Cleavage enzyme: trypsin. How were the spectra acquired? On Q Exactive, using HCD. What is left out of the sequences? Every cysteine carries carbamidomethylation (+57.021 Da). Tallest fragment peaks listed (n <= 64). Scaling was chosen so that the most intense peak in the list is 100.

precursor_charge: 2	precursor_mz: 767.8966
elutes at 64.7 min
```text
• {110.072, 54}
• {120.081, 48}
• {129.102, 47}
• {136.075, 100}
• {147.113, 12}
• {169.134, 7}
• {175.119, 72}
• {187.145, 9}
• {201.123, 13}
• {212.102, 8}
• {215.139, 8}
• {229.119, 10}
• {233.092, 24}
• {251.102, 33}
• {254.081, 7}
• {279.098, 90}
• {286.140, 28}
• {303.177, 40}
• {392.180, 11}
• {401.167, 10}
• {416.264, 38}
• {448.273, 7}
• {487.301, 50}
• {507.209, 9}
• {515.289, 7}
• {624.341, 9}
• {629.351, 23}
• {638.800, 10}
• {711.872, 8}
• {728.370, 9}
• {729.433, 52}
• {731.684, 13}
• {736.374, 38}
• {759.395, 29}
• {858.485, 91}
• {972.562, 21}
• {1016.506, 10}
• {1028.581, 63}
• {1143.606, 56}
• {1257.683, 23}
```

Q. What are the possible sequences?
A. YDLDGLEK(gg)ALQR, firm, 99%

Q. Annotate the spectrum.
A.
Y immonium 136.075
y(1) 175.119
int. DL-CO 201.123
int. DL 229.119
a(2) 251.102
b(2) 279.098
int. LDG 286.140
y(2) 303.177
b(3) 392.180
int. DLDG 401.167
y(3) 416.264
y(4) 487.301
b(4) 507.209
y(5) 729.433
prec-NH3(2+) 759.395
y(6) 858.485
y(8) 1028.581
y(9) 1143.606

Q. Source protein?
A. Torsin-4A (Tor4a, Q8BH02), residues 143 to 154.

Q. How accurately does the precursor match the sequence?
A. Theoretical m/z 767.8966; mass error 0.0 ppm.

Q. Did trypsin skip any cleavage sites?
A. None were missed.